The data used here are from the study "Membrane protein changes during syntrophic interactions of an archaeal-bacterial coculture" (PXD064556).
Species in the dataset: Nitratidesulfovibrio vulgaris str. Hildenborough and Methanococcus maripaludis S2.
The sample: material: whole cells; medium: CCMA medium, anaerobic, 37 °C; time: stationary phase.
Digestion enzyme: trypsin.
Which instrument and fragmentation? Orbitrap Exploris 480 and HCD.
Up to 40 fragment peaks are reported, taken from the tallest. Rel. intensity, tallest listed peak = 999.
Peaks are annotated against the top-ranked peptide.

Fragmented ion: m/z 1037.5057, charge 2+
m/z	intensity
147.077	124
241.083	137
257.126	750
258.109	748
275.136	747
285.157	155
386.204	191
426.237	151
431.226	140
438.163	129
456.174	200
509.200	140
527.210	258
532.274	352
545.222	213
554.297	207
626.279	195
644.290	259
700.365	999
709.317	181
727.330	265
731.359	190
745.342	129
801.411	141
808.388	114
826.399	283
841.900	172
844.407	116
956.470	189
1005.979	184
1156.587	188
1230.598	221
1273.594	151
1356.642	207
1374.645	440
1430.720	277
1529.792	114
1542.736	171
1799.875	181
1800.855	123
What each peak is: 147.08 y1, 275.14 y2, 431.23 y4, 532.27 y5, 700.37 y7, 801.41 y8, 1230.60 y12, 1430.72 y14, 1529.79 y15, 545.22 b6, 644.29 b7, 745.34 b8, 844.41 b9, 1273.59 b13, 1374.65 b14, 1542.74 b16, 1799.88 b19, 257.13 y2-H2O, 258.11 y2-NH3, 456.17 b5-H2O, 527.21 b6-H2O, 626.28 b7-H2O, 727.33 b8-H2O, 826.40 b9-H2O, 1356.64 b14-H2O, 841.90 b18-H2O²⁺, 285.16 int(GVQ), 386.20 int(TGVQ), 426.24 int(PATGV), 554.30 int(PATGVQ)
Call: EGDATAVTVKGDETPATGVQQ
Certainty: firm
Molecular formula: C85H140N24O36
Calculated mass: 2072.9862 Da
Explained intensity: 84%
Backbone bonds with an ion: 10 of 20
Precursor neutral mass: 2072.997 Da
Order not shown by the fragments: E1-A6, K10-E13, P15-A16, G18-V19